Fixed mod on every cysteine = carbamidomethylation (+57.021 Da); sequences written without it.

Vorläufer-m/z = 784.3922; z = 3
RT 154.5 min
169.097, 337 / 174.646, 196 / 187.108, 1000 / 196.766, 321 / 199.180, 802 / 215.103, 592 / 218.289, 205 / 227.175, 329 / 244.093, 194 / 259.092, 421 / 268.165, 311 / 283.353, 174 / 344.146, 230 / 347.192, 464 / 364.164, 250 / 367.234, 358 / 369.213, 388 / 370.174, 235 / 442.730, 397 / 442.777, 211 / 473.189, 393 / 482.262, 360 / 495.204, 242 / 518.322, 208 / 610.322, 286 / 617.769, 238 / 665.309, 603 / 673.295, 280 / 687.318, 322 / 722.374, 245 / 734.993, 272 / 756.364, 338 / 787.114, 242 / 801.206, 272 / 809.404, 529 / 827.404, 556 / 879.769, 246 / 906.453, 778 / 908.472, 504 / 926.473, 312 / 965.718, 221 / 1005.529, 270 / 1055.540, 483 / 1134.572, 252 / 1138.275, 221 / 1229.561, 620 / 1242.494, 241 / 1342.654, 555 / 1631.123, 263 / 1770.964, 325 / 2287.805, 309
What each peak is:
  347.192 y3 +AEK
  722.374 y6 +DFL
  809.404 y7 +S
  908.472 y8 +V
  1055.540 y9 +F
  215.103 b2 +DV
  344.146 b3 +E
  473.189 b4 +E
  687.318 b6 +IT
  187.108 a2
  268.165 int. PAV
  367.234 int. PAVV
  369.213 int. TPAV
  482.262 int. PAVVD
  610.322 int. PAVVDQ
Sequence: DVEEITPAVVDQFVSDFLAEK 90%
Modifications: none; Formula: C106H163N23O37; Calculated mass: 2350.1580 Da; Intensity explained: 35%; Bond coverage: 9 of 20; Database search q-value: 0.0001; Neutral mass: 2350.155 Da; Order taken from the database: D1-V2, I5-T6, P7-Q12, D16-L18, A19-K21

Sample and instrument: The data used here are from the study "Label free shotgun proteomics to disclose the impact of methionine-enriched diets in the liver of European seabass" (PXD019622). Taxonomy: Dicentrarchus labrax. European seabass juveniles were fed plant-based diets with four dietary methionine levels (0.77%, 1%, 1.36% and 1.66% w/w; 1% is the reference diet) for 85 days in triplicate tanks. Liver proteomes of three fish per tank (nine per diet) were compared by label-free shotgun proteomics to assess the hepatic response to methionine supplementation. Sample details: material: liver; time: 85 days of feeding. Proteolysis was carried out with trypsin. The mass spectrometer used for acquisition was Q Exactive.